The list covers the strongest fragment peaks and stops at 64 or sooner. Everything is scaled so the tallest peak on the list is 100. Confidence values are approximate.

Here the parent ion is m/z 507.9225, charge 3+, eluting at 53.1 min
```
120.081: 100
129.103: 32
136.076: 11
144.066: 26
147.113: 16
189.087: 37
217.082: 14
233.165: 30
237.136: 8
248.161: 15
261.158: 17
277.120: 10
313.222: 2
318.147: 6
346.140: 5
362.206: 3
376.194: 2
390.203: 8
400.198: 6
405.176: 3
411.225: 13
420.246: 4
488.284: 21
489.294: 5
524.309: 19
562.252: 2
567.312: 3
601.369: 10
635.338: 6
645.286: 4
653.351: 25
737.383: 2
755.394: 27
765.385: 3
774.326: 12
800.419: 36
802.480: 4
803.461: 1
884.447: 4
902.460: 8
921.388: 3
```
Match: VHYMNEFLGGINK (0.99)
Monoisotopic mass: 1520.7446 Da | Error: +0.7 ppm | Share of listed intensity explained: 44% | From protein: Exportin-7, putative (PF3D7_0910100, C0H530) | Species: Plasmodium falciparum
Marked peaks:
120.081 → imm. F
129.103 → y1-H2O
136.076 → imm. Y
147.113 → y1
237.136 → b2
261.158 → y2
390.203 → internal EFL
400.198 → b3
488.284 → y5
601.369 → y6
645.286 → b5
774.326 → b6
921.388 → b7
Probably co-isolated: DTFELYTK, charge 2, m/z 508.75; its peaks: b2 217.082, y2 248.161, y3 411.225, y4 524.309, y5 653.351, y6 800.419

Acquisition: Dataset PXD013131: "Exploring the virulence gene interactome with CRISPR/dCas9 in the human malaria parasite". Origin (species): Plasmodium falciparum 3D7. Peptides were generated by digestion with trypsin. Instrument used: Q Exactive HF-X. Fragmentation used: HCD.